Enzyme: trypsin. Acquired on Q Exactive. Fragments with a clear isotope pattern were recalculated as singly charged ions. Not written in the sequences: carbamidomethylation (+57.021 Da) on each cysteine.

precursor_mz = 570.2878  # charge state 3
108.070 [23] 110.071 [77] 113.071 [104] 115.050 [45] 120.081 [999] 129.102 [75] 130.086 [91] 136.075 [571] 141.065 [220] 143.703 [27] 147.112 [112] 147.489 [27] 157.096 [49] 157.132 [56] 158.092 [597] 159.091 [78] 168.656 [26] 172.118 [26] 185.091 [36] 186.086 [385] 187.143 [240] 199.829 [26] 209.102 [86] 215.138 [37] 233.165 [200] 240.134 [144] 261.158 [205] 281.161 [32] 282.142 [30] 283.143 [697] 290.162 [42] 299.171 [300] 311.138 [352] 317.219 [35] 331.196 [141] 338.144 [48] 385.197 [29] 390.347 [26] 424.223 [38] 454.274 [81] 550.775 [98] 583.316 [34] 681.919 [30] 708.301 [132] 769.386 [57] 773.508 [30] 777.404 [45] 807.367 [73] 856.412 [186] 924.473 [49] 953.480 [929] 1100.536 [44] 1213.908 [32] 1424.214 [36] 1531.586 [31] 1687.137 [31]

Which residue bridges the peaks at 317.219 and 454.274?
Gap: 137.055 | Match: histidine (H) | Residue mass: 137.059

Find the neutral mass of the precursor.
The value is 1707.842 Da, the product of (m/z − 1.00728) and 3.

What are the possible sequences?
1. NALFYFPSWEHAVK (99%)

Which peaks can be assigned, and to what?
immonium H 110.071 | immonium F 120.081 | y1-H2O 129.102 | y1-NH3 130.086 | immonium Y 136.075 | y1 147.112 | internal PS-CO 157.096 | a2 158.092 | immonium W 159.091 | internal PS 185.091 | b2 186.086 | internal HA 209.102 | internal LF-CO 233.165 | internal LF 261.158 | b3-H2O 281.161 | b3-NH3 282.142 | internal FY-CO 283.143 | b3 299.171 | internal FY 311.138 | y3 317.219 | internal EHA 338.144 | y6²⁺ 385.197 | internal LFY 424.223 | y4 454.274 | y9²⁺ 550.775 | y5 583.316 | internal PSWEHA 708.301 | y6 769.386 | y7 856.412 | y8 953.480 | y9 1100.536

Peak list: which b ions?
b2 and b3.